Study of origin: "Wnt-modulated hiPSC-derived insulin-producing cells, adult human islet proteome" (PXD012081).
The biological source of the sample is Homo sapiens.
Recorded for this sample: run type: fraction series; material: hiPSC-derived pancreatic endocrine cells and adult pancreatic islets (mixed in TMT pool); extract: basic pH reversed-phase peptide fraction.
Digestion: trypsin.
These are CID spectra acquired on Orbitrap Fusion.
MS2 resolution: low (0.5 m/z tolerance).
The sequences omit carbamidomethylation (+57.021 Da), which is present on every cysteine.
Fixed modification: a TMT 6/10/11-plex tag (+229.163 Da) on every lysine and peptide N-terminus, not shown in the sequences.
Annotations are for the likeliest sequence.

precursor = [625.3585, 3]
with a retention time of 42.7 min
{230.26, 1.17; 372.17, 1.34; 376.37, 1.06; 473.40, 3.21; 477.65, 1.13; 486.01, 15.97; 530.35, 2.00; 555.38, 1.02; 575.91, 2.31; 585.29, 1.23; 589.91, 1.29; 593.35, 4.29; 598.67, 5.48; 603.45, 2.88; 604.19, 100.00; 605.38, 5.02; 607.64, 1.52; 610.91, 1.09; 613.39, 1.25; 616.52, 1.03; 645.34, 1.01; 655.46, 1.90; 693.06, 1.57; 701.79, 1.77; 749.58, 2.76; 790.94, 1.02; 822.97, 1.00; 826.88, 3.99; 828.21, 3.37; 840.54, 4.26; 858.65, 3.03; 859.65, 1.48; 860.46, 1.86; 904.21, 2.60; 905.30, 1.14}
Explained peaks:
473.40,y2
486.01,y6++
749.58,y11++
Shortlist:
1) M[Oxidation]IEAVDNNLRPK, probability 0.65
2) RQQERSSQPATK, probability 0.15